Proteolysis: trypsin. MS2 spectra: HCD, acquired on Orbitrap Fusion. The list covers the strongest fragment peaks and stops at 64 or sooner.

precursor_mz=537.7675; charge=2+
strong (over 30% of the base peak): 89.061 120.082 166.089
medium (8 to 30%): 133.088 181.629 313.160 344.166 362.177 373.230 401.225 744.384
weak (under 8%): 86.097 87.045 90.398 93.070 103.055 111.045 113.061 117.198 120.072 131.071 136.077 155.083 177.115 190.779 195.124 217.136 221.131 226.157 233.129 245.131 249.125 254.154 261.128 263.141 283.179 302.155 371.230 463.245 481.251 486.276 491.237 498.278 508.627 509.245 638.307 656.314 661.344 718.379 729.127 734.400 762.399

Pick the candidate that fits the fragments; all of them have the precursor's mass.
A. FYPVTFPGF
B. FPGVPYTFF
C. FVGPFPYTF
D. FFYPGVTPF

B (FPGVPYTFF). A count of matched b and y ions gives 1 for A, 7 for B, 2 for C and 2 for D.

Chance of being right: 0.99
Fragment assignments:
ion	m/z
immonium F	120.082
y1	166.089
b4	401.225
a4	373.230
PYT-H2O internal	344.166
b7-H2O	744.384
y2	313.160
PYT internal	362.177
b3	302.155
PGV internal	254.154
b7	762.399
PY internal	261.128
PYTF internal	509.245
b6	661.344
TF-CO internal	221.131
a7	734.400
TF internal	249.125
y5-H2O	656.314
immonium Y	136.077
PG internal	155.083
b2	245.131
a2	217.136
b5	498.278